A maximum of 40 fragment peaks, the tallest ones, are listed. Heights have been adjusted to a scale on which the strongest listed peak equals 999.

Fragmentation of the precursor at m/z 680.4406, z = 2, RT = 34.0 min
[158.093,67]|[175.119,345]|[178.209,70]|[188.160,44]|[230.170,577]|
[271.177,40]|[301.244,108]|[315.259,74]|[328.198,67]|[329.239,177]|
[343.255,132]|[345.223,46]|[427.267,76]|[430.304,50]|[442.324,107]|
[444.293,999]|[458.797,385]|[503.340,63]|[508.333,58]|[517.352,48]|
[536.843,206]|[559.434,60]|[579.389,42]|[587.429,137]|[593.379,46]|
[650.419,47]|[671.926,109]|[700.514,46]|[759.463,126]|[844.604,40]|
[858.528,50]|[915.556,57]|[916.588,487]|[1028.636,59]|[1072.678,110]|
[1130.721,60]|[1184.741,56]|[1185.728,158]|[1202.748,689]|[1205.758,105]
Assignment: (+229.16)-K(+229.16)LTDVGIR, probability 99%
Mods: a TMT 6/10/11-plex tag on the N-terminus and a TMT 6/10/11-plex tag on K1 | Elemental formula: C55[13C]8H112N14[15N]2O16 | Calculated mass: 1358.8651 Da | Precursor error: +1.1 ppm | Share of listed intensity explained: 62% | Residues whose order the peaks leave open: T3-D4
Peak annotations:
- 158.093: y1-NH3
- 175.119: y1
- 230.170: whole tag
- 271.177: y2-NH3
- 328.198: y3-NH3
- 345.223: y3
- 427.267: y4-NH3
- 444.293: y4
- 458.797: b4²⁺
- 508.333: b5²⁺
- 536.843: b6²⁺
- 559.434: a1
- 587.429: b1
- 593.379: b7²⁺
- 671.926: p-NH3²⁺
- 700.514: b2
- 916.588: b4
- 1072.678: b6

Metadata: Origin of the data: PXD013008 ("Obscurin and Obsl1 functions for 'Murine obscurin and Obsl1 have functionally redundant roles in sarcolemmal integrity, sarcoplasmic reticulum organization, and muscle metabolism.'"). Sample origin: Mus musculus. Recorded for this sample: run type: fraction series; material: soleus muscle. Cleaved with trypsin. Note that the data were acquired on LTQ Orbitrap Elite with HCD fragmentation.